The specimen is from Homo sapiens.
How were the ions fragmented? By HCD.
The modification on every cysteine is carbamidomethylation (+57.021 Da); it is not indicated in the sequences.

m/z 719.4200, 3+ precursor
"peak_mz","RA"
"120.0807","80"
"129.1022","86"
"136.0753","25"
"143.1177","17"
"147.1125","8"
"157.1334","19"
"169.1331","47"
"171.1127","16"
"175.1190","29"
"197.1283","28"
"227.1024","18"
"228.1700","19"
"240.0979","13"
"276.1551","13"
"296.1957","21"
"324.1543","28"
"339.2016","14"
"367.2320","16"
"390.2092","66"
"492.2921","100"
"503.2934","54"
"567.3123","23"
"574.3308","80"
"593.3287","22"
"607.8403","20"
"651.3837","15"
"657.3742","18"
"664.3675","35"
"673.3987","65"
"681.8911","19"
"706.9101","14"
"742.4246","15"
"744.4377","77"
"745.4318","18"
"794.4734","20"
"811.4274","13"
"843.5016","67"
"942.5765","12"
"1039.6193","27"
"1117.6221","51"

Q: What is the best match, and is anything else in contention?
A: VKPLQVEPPEPVVAVALGASR - 0.99

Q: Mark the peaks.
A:
| m/z | ion |
|---|---|
| 143.12 | VA-CO internal |
| 169.13 | PV-CO internal |
| 171.11 | VA internal |
| 175.12 | y1 |
| 197.13 | PV internal |
| 227.10 | EP internal |
| 228.17 | b2 |
| 296.20 | PVV internal |
| 324.15 | EPP internal |
| 339.20 | PLQ internal |
| 367.23 | PVVA internal |
| 390.21 | y4 |
| 503.29 | y5 |
| 567.31 | PLQVE internal |
| 574.33 | y6 |
| 593.33 | PEPVVA internal |
| 607.84 | b11^2 |
| 657.37 | b12^2 |
| 664.37 | PLQVEP internal |
| 673.40 | y7 |
| 681.89 | y14^2 |
| 706.91 | b13^2 |
| 742.42 | b14^2 |
| 744.44 | y8 |
| 794.47 | b7 |
| 843.50 | y9 |
| 942.58 | y10 |
| 1039.62 | y11 |
| 1117.62 | b10 |

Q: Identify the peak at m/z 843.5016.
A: That peak, m/z 843.5016, is y9: the last 9 residues (VAVALGASR), charge 1+.

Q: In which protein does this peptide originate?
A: Mucosal addressin cell adhesion molecule 1 (MADCAM1, Q13477), residues 23 to 43.